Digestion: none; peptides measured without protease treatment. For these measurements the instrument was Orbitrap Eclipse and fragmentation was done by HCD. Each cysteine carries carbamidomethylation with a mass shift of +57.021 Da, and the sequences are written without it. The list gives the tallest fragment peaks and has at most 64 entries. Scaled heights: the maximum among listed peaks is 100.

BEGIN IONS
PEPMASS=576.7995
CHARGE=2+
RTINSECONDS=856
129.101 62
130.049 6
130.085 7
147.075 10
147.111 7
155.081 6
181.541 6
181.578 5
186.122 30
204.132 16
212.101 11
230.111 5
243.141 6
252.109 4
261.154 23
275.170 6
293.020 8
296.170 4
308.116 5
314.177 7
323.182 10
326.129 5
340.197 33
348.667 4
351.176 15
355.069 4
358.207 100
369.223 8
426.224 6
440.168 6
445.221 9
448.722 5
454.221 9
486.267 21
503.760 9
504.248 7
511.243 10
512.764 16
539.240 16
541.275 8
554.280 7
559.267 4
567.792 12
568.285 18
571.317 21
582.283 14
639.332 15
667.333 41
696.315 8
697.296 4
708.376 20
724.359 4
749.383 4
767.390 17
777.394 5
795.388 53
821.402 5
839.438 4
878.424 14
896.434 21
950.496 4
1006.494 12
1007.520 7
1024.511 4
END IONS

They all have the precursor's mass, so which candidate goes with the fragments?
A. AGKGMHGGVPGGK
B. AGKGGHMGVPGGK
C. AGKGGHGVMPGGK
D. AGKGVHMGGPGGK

A fits best.

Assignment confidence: 0.99
Ions assigned:
mz,ion
129.101,y1-H2O+
130.085,y1-NH3+
147.111,y1+
155.081,int PG
186.122,y2-H2O+
204.132,y2+
212.101,int PGG
252.109,int HGG
261.154,y3+
296.170,b4-H2O+
314.177,b4+
326.129,int GMH
340.197,y4-H2O+
348.667,b8++
351.176,int HGGV
358.207,y4+
445.221,b5+
448.722,y10++
454.221,int KGMH
504.248,y11-NH3++
512.764,y11++
541.275,y12++
554.280,y7-NH3+
567.792,p-H2O++
568.285,p-NH3++
571.317,y7+
582.283,b6+
696.315,b8+
708.376,y8+
767.390,a9+
777.394,b9-H2O+
795.388,b9+
896.434,y10+
1006.494,b12+
1007.520,y11-NH3+
1024.511,y11+